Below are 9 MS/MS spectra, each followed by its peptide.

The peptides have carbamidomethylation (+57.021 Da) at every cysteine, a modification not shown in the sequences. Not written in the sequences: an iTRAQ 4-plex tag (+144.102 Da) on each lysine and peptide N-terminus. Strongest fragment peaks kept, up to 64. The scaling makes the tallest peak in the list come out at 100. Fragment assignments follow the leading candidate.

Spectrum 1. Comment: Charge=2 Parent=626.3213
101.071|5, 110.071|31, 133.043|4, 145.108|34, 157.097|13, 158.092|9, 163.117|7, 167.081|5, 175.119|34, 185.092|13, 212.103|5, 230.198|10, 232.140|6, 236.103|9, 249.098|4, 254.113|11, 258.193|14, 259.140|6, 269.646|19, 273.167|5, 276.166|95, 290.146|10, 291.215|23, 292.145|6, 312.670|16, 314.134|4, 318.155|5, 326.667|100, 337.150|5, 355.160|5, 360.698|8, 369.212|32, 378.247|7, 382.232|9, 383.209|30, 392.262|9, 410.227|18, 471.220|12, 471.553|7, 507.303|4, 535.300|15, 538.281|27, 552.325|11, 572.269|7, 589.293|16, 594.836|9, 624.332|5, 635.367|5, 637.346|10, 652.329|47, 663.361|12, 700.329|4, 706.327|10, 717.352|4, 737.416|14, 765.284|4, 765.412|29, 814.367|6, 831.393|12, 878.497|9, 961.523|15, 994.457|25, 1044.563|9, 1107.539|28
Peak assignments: y1+ (175.119), y2+ (276.166), y5+ (589.293), y6+ (717.352), y7+ (831.393), y8+ (994.457), b1+ (258.193), b3+ (535.300), b4+ (663.361), y1-NH3+ (158.092), y2-NH3+ (259.140), y5-NH3+ (572.269), y6-NH3+ (700.329), y7-NH3+ (814.367), a1+ (230.198), a3+ (507.303), a4+ (635.367), internal-PTD (314.134), imm Q (101.071), tag ion (145.108)
Rank 1: LYNQPTDTR (90%)
Mods: only the fixed ones | Organism: Mus musculus | Order not fixed by the main ion series: P5-D7

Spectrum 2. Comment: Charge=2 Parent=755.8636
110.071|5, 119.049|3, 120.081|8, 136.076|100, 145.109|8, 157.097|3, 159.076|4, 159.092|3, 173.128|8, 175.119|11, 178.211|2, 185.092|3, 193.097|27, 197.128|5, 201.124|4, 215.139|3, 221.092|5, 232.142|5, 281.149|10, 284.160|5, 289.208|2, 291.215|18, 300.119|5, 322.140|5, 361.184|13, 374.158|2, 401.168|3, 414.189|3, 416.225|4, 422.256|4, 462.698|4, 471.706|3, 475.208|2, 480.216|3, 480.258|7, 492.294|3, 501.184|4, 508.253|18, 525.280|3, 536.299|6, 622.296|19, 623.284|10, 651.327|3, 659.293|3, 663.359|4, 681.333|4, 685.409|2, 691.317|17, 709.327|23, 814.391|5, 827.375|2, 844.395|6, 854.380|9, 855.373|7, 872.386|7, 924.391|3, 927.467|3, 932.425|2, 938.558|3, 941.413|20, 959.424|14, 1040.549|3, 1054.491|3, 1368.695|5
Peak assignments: y2+ (281.149), b1+ (232.142), b2+ (361.184), b3+ (508.253), b4+ (622.296), b5+ (709.327), b6+ (872.386), b7+ (959.424), b5-H2O+ (691.317), b6-H2O+ (854.380), b7-H2O+ (941.413), b8-H2O+ (1054.491), a3+ (480.258), a5+ (681.333), a6+ (844.395), internal-TG (159.076), internal-SL-CO (173.128), internal-GY-CO (193.097), internal-LT-H2O (197.128), internal-SL (201.124), internal-LT (215.139), internal-GY (221.092), internal-TGY (322.140), imm F (120.081), imm Y (136.076), tag ion (145.109)
Rank 1: SEFNSYSLTGYV (99%)
Mods: only the fixed ones | Organism: Mus musculus | Order not fixed by the main ion series: L8-G10, Y11-V12

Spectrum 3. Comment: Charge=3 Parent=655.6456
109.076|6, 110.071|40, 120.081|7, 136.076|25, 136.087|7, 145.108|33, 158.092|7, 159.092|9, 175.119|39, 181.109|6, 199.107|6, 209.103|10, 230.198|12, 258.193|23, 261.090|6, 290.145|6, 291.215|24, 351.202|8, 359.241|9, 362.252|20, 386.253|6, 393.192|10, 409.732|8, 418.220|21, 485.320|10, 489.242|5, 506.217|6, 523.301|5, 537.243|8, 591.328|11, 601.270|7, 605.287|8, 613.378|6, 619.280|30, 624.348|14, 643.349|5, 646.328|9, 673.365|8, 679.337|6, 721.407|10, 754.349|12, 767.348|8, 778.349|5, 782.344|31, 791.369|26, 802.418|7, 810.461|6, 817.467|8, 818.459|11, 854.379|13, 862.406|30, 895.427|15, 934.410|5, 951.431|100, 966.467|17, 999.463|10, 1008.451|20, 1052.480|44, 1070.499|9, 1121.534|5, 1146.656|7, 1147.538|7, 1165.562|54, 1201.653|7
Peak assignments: y1+ (175.119), y2+ (290.145), y4+ (506.217), y5+ (605.287), y6+ (791.369), y7+ (862.406), y8+ (999.463), y9+ (1070.499), b5+ (619.280), b6+ (782.344), b7+ (895.427), b8+ (966.467), y1-NH3+ (158.092), y9-H2O+ (1052.480), b5-H2O+ (601.270), a6+ (754.349), internal-AH-CO (181.109), internal-AH (209.103), imm H (110.071), imm Y (136.076), imm W (159.092), tag ion (145.108)
Rank 1: GESSNYLAHAWVSEDR (99%)
Mods: only the fixed ones | Organism: Mus musculus | Order not fixed by the main ion series: G1-N5, S13-E14

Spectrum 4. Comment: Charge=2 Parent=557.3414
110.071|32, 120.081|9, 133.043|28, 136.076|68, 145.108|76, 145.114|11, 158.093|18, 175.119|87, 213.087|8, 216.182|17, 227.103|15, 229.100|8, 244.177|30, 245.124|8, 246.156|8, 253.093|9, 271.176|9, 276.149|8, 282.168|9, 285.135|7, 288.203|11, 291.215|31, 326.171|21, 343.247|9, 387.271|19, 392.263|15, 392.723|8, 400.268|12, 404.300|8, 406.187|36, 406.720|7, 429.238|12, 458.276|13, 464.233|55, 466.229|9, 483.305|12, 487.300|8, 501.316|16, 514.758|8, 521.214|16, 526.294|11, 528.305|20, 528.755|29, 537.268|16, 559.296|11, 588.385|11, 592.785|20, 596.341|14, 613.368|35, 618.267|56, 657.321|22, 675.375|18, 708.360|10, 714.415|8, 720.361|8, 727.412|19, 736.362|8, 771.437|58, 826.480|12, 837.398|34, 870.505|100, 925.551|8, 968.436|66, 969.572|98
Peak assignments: y1+ (175.119), y2+ (288.203), y3+ (387.271), y5+ (613.368), y6+ (714.415), y7+ (771.437), y8+ (870.505), b1+ (244.177), b2+ (343.247), b3+ (400.268), b4+ (501.316), b6+ (727.412), b7+ (826.480), y1-NH3+ (158.093), y2-NH3+ (271.176), y5-NH3+ (596.341), b4-H2O+ (483.305), a1+ (216.182), internal-PEV (326.171), tag ion (145.108)
Rank 1: VVGTPEVLR (99%)
Mods: only the fixed ones | Organism: Mus musculus | Order not fixed by the main ion series: P5-E6

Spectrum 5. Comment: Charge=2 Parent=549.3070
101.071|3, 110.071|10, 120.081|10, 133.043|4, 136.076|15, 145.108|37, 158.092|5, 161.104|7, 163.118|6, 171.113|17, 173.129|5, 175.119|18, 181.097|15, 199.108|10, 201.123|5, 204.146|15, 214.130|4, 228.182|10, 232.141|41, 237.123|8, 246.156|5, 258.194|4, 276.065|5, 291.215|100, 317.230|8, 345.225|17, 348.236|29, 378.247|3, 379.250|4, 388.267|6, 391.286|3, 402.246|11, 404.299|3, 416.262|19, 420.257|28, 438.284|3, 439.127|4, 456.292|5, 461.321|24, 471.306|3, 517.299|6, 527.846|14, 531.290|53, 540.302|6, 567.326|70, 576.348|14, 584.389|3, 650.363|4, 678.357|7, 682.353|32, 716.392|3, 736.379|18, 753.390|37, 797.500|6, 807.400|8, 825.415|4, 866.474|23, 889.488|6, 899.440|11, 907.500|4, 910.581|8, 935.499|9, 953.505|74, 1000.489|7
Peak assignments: y1+ (291.215), y2+ (420.257), y3+ (567.326), y4+ (682.353), y5+ (753.390), y6+ (866.474), b1+ (232.141), b2+ (345.225), b3+ (416.262), b4+ (531.290), b5+ (678.357), b6+ (807.400), y2-H2O+ (402.246), a1+ (204.146), a2+ (317.230), a3+ (388.267), a5+ (650.363), p-H2O++ (540.302), imm F (120.081), tag ion (145.108)
Rank 1: SLADFEK (99%)
Mods: only the fixed ones | Organism: Mus musculus | Order not fixed by the main ion series: none

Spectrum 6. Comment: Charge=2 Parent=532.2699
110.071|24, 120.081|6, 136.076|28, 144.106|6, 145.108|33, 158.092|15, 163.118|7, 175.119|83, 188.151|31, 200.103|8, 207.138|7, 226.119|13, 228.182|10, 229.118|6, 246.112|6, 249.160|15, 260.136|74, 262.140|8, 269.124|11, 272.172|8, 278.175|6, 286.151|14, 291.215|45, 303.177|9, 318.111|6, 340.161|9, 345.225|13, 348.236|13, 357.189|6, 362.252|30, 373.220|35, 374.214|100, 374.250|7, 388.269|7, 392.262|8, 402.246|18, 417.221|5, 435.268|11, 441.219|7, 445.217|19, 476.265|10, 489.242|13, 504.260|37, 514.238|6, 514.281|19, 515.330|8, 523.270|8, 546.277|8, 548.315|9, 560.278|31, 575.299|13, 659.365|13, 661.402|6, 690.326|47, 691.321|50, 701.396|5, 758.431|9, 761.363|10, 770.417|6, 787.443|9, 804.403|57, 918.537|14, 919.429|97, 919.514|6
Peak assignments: y1+ (175.119), y2+ (303.177), y3+ (374.214), y4+ (489.242), y5+ (560.278), y6+ (691.321), y7+ (804.403), b1+ (260.136), b2+ (373.220), b3+ (504.260), b4+ (575.299), b5+ (690.326), b6+ (761.363), y1-NH3+ (158.092), y2-NH3+ (286.151), y3-NH3+ (357.189), a2+ (345.225), a3+ (476.265), p-H2O++ (523.270), internal-AQ (200.103), internal-MAD (318.111), tag ion (145.108)
Rank 1: DLMADAQR (99%)
Mods: only the fixed ones | Organism: Mus musculus | Order not fixed by the main ion series: none

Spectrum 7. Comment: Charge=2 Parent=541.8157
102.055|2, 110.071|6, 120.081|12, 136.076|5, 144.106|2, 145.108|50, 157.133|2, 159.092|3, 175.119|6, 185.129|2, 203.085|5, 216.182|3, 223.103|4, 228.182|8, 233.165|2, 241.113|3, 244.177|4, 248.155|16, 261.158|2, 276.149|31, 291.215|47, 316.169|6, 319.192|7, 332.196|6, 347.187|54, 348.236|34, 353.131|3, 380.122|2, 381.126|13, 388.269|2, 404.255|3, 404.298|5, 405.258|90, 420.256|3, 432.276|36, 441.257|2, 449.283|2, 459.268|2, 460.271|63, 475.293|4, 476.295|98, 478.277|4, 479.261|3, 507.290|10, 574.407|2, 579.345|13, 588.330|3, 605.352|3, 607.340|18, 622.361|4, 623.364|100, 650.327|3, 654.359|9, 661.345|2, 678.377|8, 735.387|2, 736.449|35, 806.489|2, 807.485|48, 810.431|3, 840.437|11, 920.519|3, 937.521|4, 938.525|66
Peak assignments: y1+ (291.215), y2+ (348.236), y3+ (405.258), y4+ (476.295), y5+ (623.364), y6+ (736.449), y7+ (807.485), b1+ (276.149), b2+ (347.187), b3+ (460.271), b4+ (607.340), b5+ (678.377), y4-NH3+ (459.268), a1+ (248.155), a2+ (319.192), a3+ (432.276), a4+ (579.345), internal-AL-CO (157.133), internal-AL (185.129), internal-LF-CO (233.165), internal-LF (261.158), internal-ALF (332.196), imm F (120.081), tag ion (145.108)
Rank 1: MALFAGGK (99%)
Mods: only the fixed ones | Organism: Mus musculus | Order not fixed by the main ion series: none

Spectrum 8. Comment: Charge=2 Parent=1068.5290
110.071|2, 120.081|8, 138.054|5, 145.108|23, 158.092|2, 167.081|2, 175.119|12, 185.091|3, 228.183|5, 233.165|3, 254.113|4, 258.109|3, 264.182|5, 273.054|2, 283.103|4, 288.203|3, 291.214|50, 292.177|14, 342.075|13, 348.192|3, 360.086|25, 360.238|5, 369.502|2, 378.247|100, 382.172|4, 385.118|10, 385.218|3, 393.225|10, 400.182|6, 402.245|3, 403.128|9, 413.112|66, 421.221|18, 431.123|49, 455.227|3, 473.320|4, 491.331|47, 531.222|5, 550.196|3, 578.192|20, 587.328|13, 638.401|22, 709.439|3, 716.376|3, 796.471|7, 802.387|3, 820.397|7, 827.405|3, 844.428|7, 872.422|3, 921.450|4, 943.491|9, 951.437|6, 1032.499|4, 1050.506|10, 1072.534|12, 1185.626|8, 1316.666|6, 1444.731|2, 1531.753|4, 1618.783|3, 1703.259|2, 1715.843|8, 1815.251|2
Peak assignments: y1+ (175.119), y2+ (288.203), y3+ (402.245), y5+ (587.328), y6+ (716.376), y7+ (844.428), y8+ (943.491), y9+ (1072.534), y10+ (1185.626), y11+ (1316.666), y12+ (1444.731), y13+ (1531.753), y14+ (1618.783), y15+ (1715.843), b1+ (292.177), b2+ (421.221), b6+ (820.397), b7+ (951.437), y1-NH3+ (158.092), y3-NH3+ (385.218), y7-NH3+ (827.405), b6-H2O+ (802.387), a1+ (264.182), a2+ (393.225), internal-PSSQ (400.182), internal-PSSQM (531.222), imm F (120.081), tag ion (145.108)
Rank 1: FEPSSQMIEVQEGQNLR (99%)
Mods: only the fixed ones | Organism: Mus musculus | Order not fixed by the main ion series: G13-Q14

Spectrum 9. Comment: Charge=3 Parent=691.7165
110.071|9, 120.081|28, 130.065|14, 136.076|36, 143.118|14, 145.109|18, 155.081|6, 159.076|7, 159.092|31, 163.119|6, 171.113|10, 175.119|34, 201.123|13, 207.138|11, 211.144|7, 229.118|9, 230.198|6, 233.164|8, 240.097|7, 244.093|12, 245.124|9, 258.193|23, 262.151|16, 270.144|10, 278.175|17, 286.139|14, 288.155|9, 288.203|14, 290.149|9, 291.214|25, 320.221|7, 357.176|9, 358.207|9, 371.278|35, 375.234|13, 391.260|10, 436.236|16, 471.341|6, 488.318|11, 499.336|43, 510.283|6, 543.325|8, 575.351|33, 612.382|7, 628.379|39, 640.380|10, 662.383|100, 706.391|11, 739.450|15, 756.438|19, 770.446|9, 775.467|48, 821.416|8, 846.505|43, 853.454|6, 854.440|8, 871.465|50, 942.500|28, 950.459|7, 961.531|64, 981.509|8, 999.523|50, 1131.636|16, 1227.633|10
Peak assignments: y1+ (175.119), y2+ (262.151), y3+ (375.234), y4+ (488.318), y5+ (575.351), y6+ (662.383), y7+ (775.467), y8+ (846.505), y9+ (961.531), y11+ (1131.636), b1+ (258.193), b2+ (371.278), b3+ (499.336), b4+ (628.379), b5+ (756.438), b6+ (871.465), b7+ (942.500), b8+ (999.523), b10+ (1227.633), y2-NH3+ (245.124), y3-NH3+ (358.207), b6-H2O+ (853.454), b6-NH3+ (854.440), b8-H2O+ (981.509), a1+ (230.198), a3+ (471.341), internal-GL-CO (143.118), internal-GL (171.113), internal-LS (201.123), internal-LD (229.118), internal-QD (244.093), internal-LSS-H2O (270.144), internal-GLD (286.139), internal-LSS (288.155), internal-DAGL (357.176), tag ion (145.109)
Rank 1: IIQEQDAGLDALSSIISR (99%)
Mods: only the fixed ones | Organism: Mus musculus | Order not fixed by the main ion series: none

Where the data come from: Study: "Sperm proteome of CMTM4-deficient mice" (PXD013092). The sample was obtained from Mus musculus. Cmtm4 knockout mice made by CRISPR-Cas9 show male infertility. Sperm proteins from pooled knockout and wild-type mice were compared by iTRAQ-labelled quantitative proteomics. The sample: material: sperm; itraq mix: Cmtm4 knockout and wild type. The enzyme used for digestion was trypsin. Spectrometer: Q Exactive.